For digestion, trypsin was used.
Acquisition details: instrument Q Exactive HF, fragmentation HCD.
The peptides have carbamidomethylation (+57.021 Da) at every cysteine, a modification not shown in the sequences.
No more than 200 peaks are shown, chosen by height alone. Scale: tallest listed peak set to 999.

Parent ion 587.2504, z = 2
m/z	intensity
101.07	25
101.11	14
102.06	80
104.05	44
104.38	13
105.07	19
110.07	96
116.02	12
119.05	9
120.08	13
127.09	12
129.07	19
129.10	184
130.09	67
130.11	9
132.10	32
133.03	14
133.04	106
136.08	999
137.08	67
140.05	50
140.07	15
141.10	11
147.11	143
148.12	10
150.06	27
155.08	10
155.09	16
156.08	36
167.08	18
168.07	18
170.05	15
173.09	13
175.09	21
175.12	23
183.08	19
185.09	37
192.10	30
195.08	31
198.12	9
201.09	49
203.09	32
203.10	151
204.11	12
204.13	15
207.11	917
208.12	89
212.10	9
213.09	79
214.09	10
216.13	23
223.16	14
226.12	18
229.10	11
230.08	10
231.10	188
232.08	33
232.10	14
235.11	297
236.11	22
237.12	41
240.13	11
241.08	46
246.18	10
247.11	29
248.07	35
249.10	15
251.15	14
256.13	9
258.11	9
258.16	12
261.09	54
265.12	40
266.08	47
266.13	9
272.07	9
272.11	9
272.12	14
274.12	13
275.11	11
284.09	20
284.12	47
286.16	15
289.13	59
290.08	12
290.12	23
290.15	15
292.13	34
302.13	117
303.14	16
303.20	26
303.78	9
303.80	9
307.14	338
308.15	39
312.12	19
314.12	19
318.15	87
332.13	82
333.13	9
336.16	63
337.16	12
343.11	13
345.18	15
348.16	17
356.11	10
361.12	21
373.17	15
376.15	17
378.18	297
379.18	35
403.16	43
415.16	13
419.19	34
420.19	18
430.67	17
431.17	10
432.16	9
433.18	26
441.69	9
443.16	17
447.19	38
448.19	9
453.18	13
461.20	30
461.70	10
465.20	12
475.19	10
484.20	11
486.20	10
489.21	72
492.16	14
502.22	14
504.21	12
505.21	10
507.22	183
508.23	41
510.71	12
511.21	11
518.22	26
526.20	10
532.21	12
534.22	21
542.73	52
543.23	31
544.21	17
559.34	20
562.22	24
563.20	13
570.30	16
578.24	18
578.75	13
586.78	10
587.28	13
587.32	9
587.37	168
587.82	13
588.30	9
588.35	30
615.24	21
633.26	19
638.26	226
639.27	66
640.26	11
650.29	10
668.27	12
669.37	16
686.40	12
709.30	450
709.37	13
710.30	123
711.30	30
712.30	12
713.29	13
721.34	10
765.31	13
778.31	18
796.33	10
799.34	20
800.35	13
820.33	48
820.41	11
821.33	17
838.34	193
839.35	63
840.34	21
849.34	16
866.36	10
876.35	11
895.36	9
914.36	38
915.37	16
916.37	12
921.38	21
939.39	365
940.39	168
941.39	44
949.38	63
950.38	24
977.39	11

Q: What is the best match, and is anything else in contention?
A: AYTEAMEACK
Confidence: 99%

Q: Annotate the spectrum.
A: y1 at 147.11, y2 at 307.14, y3 at 378.18, y4 at 507.22, y5 at 638.26, y6 at 709.30, y7 at 838.34, y8 at 939.39, b2 at 235.11, b3 at 336.16, b4 at 465.20, y1-H2O at 129.10, y1-NH3 at 130.09, y2-H2O at 289.13, y2-NH3 at 290.12, y4-H2O at 489.21, y7-H2O at 820.33, y8-H2O at 921.38, y8-H2O 2+ at 461.20, y9-H2O 2+ at 542.73, b3-H2O at 318.15, b4-H2O at 447.19, b5-H2O at 518.22, b7-H2O at 778.31, b8-H2O at 849.34, a2 at 207.11, prec-H2O 2+ at 578.24, int. EA-CO at 173.09, int. AM-CO at 175.09, int. EA-H2O at 183.08, int. EA at 201.09, int. AM at 203.09, int. TE-CO at 203.10, int. TE-H2O at 213.09, int. TE at 231.10, int. AC at 232.08, int. YT-CO at 237.12, int. YT-H2O at 247.11, int. ME at 261.09, int. YT at 265.12, int. TEA-H2O at 284.12, int. TEA at 302.13, int. EAM-H2O at 314.12, int. EAM at 332.13, int. EAC-H2O at 343.11, int. EAC at 361.12, int. AMEA at 403.16, int. TEAM at 433.18, int. MEAC at 492.16, immonium K at 101.11, immonium E at 102.06, immonium M at 104.05, immonium C(cam) at 133.04, immonium Y at 136.08, y1-H2O M+1 at 130.11, immonium Y M+1 at 137.08, y1 M+1 at 148.12, int. TE-CO M+1 at 204.11, a2 M+1 at 208.12, int. TE-H2O M+1 at 214.09, int. TE M+1 at 232.10, b2 M+1 at 236.11, int. TEA M+1 at 303.14, y2 M+1 at 308.15, int. EAM M+1 at 333.13, b3 M+1 at 337.16, y3 M+1 at 379.18, b4-H2O M+1 at 448.19, y8-H2O 2+ M+1 at 461.70, y4 M+1 at 508.23, y9-H2O 2+ M+1 at 543.23, prec-H2O 2+ M+1 at 578.75, y5 M+1 at 639.27, y6 M+1 at 710.30, y7-H2O M+1 at 821.33, y7 M+1 at 839.35, y8 M+1 at 940.39, y8 M+2 at 941.39

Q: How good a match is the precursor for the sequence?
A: The error is +1.7 ppm relative to the theoretical m/z of 587.2494.

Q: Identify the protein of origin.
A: 14-3-3-like protein 2 (LOC116286467, A0A6P8H7Y1, Actinia tenebrosa), residues 150 to 159.